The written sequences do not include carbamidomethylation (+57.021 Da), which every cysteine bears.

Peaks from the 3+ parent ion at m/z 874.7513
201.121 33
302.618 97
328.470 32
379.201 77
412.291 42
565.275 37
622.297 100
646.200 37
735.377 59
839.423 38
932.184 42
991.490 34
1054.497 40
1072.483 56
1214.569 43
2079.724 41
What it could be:
1. TVYVEHDLDAADTEQTVIGWTMK, probability 0.90
Elemental formula: C115H176N28O40S
Calculated mass: 2621.2319 Da
Matched intensity: 50%
Bonds covered: 7 of 22
Protein match: ABC transporter domain-containing protein (ASPBRDRAFT_29354, A0A1L9UKX1)
Residues: 510-532
Precursor neutral mass: 2621.232 Da
Stretches of unproven order: T1-V2, Y3-D9, D12-V17, T21-K23
Fragment matches:
201.121 33 b2
302.618 97 none
328.470 32 none
379.201 77 y3
412.291 42 none
565.275 37 y4
622.297 100 y5
646.200 37 none
735.377 59 y6
839.423 38 none
932.184 42 none
991.490 34 none
1054.497 40 none
1072.483 56 b9
1214.569 43 b11
2079.724 41 none

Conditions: Sample source (organism): Aspergillus brasiliensis CBS 101740. The sample: strain: CBS 101740; material: conidia; treatment: untreated control; dose: 0 J/cm2. Protein cleavage by trypsin. Mass spectrometer: Q Exactive HF.